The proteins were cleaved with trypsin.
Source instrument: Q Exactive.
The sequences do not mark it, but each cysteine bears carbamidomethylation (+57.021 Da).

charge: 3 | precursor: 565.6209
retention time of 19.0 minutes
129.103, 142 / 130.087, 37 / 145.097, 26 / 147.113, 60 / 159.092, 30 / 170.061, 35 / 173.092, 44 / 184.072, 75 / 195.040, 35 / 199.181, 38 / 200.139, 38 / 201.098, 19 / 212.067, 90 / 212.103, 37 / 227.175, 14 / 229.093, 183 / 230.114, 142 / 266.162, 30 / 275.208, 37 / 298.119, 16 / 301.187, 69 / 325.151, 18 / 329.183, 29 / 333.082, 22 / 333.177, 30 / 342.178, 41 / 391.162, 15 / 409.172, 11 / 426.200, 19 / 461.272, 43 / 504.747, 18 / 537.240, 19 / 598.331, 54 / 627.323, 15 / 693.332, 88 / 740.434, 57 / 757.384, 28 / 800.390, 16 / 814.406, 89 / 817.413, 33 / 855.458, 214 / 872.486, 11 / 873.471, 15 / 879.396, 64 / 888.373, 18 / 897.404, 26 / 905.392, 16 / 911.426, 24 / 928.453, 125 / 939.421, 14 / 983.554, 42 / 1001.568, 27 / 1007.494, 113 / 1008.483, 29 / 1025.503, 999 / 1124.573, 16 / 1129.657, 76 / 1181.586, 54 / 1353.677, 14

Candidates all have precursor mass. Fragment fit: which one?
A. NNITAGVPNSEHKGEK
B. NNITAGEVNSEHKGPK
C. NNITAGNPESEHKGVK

Option A: NNITAGVPNSEHKGEK. Matched b and y fragment ions: 12 for A, 7 for B and 7 for C.

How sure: very strong
Interpreted peaks: y9 (1025.50) | b2 (229.09) | int(TAG) (230.11) | y1-H2O (129.10) | y8 (928.45) | y9-H2O (1007.49) | b2-NH3 (212.07) | y7 (814.41) | int(PNSEHK) (693.33) | y1 (147.11) | y5 (598.33) | y11 (1181.59) | int(TA) (173.09) | y4 (461.27) | b3 (342.18) | int(PN) (212.10) | y1-NH3 (130.09) | y3 (333.18) | int(HK) (266.16) | y9-NH3 (1008.48) | int(NIT) (329.18) | int(TA-CO) (145.10) | y8-NH3 (911.43) | b4-NH3 (426.20) | a2 (201.10) | b3-NH3 (325.15) | y10 (1124.57) | y13 (1353.68)